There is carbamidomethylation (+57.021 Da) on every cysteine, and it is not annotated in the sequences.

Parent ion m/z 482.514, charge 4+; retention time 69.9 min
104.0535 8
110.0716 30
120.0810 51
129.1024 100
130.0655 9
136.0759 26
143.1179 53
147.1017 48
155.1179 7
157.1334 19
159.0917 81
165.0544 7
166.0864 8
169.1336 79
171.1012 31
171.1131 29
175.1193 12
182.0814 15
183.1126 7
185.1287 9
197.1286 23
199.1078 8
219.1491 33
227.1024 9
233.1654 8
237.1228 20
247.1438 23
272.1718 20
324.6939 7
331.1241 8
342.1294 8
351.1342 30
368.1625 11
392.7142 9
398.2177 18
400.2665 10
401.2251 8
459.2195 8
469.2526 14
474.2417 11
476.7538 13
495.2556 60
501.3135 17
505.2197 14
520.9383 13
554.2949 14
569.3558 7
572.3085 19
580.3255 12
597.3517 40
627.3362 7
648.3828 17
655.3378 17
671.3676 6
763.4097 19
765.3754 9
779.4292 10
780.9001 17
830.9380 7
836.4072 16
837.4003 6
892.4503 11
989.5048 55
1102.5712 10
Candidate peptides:
1. VAPVGGTDKLPEDFTKPR: 99%
Calculated monoisotopic mass: 1926.0211 Da
Intensity explained: 31%
Protein: Calponin-homology (CH) domain-containing protein (CHLRE_17g704300v5, A0A2K3CP55)
Measured neutral mass: 1926.027 Da
Assigned peaks:
ion	m/z
y8²⁺	495.2556
y8	989.5048
a2	143.1179
Imm-F	120.0810
b2	171.1131
y2	272.1718
y6	763.4097
y14²⁺	780.9001
y5	648.3828
y4	501.3135
y14³⁺	520.9383
y1	175.1193
y7	892.4503
y3	400.2665
internal-GGTD	331.1241
internal-PED	342.1294
y5²⁺	324.6939

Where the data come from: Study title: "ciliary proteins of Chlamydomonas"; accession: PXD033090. This one is from Chlamydomonas reinhardtii. Experimental condition: strain: 21gr (CC-1690, mt+); genotype: wild type; material: cilia. Enzyme: trypsin. Acquisition: HCD on Q Exactive HF.